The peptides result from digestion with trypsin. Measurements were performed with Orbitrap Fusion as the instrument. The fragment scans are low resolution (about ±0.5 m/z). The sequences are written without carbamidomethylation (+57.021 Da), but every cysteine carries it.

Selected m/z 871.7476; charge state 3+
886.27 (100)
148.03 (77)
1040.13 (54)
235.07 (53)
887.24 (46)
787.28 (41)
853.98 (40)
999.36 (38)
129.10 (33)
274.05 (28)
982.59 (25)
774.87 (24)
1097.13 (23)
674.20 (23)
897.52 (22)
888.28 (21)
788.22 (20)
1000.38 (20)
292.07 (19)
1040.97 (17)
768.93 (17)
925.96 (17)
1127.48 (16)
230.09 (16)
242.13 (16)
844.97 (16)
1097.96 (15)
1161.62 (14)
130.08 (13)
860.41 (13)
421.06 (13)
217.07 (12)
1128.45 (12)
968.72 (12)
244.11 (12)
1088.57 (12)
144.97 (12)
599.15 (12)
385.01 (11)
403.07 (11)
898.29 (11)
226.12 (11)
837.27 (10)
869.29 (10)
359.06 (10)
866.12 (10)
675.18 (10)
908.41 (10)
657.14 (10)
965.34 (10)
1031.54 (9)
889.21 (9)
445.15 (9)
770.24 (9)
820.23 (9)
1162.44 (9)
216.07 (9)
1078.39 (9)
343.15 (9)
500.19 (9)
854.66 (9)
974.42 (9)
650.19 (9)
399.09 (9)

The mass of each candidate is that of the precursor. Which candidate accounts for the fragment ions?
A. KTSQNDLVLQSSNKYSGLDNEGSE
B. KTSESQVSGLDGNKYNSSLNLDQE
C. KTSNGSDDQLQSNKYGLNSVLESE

A = KTSQNDLVLQSSNKYSGLDNEGSE. b and y ions matched to peaks: 22 for A, 5 for B and 5 for C.

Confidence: 99%
Peaks accounted for:
148.03 → y1
217.07 → y2-H2O
230.09 → b2
235.07 → y2
274.05 → y3-H2O
292.07 → y3
403.07 → y4-H2O
421.06 → y4
445.15 → b4
500.19 → b9²⁺
650.19 → y6
657.14 → b6-NH3 or y12²⁺
674.20 → b6
675.18 → b6 iso1
770.24 → b7-NH3
774.87 → b21³⁺
787.28 → b7
788.22 → b7 iso1
820.23 → y8
844.97 → b15-H2O²⁺
853.98 → b15²⁺
869.29 → b8-NH3
886.27 → b8
887.24 → b8 iso1
897.52 → b16²⁺
925.96 → b17²⁺
982.59 → b18²⁺
999.36 → b9
1000.38 → b9 iso1
1040.13 → b19²⁺
1097.13 → b20²⁺
1127.48 → b10
1128.45 → b10 iso1
1161.62 → b21²⁺